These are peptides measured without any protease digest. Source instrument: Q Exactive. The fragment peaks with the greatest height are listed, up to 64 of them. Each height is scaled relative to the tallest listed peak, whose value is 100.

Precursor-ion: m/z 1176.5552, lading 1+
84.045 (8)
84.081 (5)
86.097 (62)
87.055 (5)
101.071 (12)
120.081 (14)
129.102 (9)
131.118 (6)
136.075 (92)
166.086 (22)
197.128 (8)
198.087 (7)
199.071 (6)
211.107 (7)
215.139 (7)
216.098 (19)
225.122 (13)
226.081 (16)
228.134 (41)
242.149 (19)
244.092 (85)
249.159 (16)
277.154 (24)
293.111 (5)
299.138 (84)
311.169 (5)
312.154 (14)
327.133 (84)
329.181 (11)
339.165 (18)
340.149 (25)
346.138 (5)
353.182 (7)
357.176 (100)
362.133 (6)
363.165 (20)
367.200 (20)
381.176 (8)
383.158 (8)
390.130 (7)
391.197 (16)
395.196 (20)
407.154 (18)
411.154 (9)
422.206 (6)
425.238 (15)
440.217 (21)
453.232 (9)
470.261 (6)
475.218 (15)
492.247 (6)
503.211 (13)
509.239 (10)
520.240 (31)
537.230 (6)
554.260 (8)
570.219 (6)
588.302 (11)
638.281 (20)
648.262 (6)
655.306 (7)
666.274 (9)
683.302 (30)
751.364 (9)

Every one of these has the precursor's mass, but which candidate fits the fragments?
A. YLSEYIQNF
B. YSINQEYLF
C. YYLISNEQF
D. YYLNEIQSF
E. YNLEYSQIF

D, which is YYLNEIQSF.

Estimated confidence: 99%
Explained peaks:
166.086 y1
381.176 y3
327.133 b2
440.217 b3
554.260 b4
683.302 b5
363.165 y3-H2O
537.230 b4-NH3
666.274 b5-NH3
299.138 a2
655.306 a5
311.169 int(IQS-H2O)
329.181 int(IQS)
339.165 int(LNE-H2O)
357.176 int(LNE)
391.197 int(YLN)
470.261 int(LNEI)
520.240 int(YLNE)
84.045 imm(E-H2O)
86.097 imm(L/I)
87.055 imm(N)
101.071 imm(Q)
120.081 imm(F)
136.075 imm(Y)